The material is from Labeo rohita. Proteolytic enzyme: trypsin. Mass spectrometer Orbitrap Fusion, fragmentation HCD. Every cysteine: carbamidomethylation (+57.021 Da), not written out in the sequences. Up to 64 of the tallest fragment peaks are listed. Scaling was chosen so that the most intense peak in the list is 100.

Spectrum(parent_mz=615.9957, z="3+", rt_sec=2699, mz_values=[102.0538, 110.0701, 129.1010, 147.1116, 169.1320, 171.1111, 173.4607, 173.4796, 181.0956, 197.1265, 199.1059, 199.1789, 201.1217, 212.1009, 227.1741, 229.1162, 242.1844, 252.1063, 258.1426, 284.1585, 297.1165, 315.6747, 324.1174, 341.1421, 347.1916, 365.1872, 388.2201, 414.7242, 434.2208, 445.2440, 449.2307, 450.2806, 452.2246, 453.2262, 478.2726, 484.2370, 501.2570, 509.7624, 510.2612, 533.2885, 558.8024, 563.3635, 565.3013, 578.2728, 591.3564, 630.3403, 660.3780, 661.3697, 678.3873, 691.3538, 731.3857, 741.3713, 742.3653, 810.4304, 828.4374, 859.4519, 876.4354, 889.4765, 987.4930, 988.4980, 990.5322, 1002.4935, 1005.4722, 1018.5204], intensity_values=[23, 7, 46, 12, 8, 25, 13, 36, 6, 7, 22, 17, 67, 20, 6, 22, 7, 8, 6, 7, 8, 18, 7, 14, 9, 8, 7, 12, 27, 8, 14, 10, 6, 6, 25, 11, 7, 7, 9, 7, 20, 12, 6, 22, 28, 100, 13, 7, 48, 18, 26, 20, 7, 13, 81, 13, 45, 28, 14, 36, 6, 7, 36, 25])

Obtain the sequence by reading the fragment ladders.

Precursor m/z 615.9957 at 3+ works out to 1844.965 Da neutral mass.

Beginning at water plus a proton (19.018), read the y ions from the C-terminus:
y1 147.1116: +128.0938 = K
y3 347.1916: +200.0800 = perhaps A + E (order unknown)
y4 434.2208: +87.0292 = S
y5 533.2885: +99.0677 = V
y6 630.3403: +97.0518 = P
y7 731.3857: +101.0454 = T
y8 828.4374: +97.0517 = P
MH+ - last y ion: 1017.54 = unidentified residues

Beginning at a proton (1.007), read the b ions from the N-terminus:
b2 227.1741: +226.1668 = tentatively L/I + L/I
b4 478.2726: +251.0985 = perhaps H + N (order unknown)
b5 591.3564: +113.0838 = L/I
b6 678.3873: +87.0309 = S
b8 889.4765: +211.0892 = perhaps N + P (order unknown)
b9 1018.5204: +129.0439 = E

Sequence with mass gaps: [gap 226.1668][gap 251.0985]LS[gap 211.0892]EPTPVS[gap 200.0800]K. Any L could be I.

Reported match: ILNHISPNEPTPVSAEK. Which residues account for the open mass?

The gap of 226.1668 is IL, calculated 226.168.
The gap of 251.0985 is NH, calculated 251.102.
The gap of 211.0892 is PN, calculated 211.096.
The gap of 200.0800 is AE, calculated 200.080.
Total: 1844.963 Da calculated, 1844.965 Da from the precursor.

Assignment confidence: very high
Peak labels: 147.1116 is y1; 347.1916 is y3; 434.2208 is y4; 533.2885 is y5; 630.3403 is y6; 315.6747 is y6++; 731.3857 is y7; 828.4374 is y8; 414.7242 is y8++; 227.1741 is b2; 478.2726 is b4; 591.3564 is b5; 678.3873 is b6; 388.2201 is b7++; 889.4765 is b8; 445.2440 is b8++; 1018.5204 is b9; 509.7624 is b9++; 129.1010 is y1-H2O; 258.1426 is y2-H2O; 810.4304 is y8-H2O; 660.3780 is b6-H2O; 501.2570 is b9-NH3++; 199.1789 is a2; 450.2806 is a4; 563.3635 is a5; 990.5322 is a9; 169.1320 is internal PV-CO; 171.1111 is internal PT-CO; 181.0956 is internal PT-H2O; 197.1265 is internal PV; 199.1059 is internal PT; 201.1217 is internal IS; 212.1009 is internal PN; 252.1063 is internal NH; 284.1585 is internal PVS; 341.1421 is internal PNE; 365.1872 is internal LNH; 452.2246 is internal NHIS; 484.2370 is internal PVSAE; 102.0538 is immonium E; 110.0701 is immonium H; 510.2612 is b9++ isotope